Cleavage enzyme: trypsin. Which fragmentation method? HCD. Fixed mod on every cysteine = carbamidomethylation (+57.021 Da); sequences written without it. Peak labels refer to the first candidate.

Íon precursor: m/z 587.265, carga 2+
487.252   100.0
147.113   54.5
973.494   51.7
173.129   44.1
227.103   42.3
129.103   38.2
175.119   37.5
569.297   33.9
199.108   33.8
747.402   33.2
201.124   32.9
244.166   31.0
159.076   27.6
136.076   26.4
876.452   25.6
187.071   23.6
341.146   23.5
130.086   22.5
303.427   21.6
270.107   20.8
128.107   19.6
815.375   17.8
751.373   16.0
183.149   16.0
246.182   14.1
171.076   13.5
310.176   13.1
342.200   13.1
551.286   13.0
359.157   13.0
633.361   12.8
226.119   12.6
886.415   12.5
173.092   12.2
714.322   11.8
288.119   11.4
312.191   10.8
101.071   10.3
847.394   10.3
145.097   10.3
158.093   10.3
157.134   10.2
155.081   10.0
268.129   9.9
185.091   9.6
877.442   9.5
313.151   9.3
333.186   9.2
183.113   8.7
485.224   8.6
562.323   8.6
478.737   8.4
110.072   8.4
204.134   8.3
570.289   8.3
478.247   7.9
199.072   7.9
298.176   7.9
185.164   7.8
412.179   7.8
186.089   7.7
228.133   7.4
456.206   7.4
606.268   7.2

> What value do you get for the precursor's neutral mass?
The value is 1172.515 Da, the product of (m/z − 1.00728) and 2.

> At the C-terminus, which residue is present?
Arginine (R)

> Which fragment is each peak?
m/z 175.119: y1
m/z 333.186: y3
m/z 714.322: y6
m/z 815.375: y7
m/z 886.415: y8
m/z 187.071: b2
m/z 288.119: b3
m/z 359.157: b4
m/z 158.093: y1-NH3
m/z 478.247: y4-H2O
m/z 751.373: y7-CH4SO
m/z 485.224: y9-H2O²⁺
m/z 270.107: b3-H2O
m/z 341.146: b4-H2O
m/z 159.076: a2
m/z 136.076: imm. Y

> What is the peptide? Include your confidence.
{"DATATAM(ox)YGTR": "99%"}

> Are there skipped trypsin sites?
No, none.

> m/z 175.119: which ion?
At m/z 175.119: y1, corresponding to the last residue (R), charge 1+.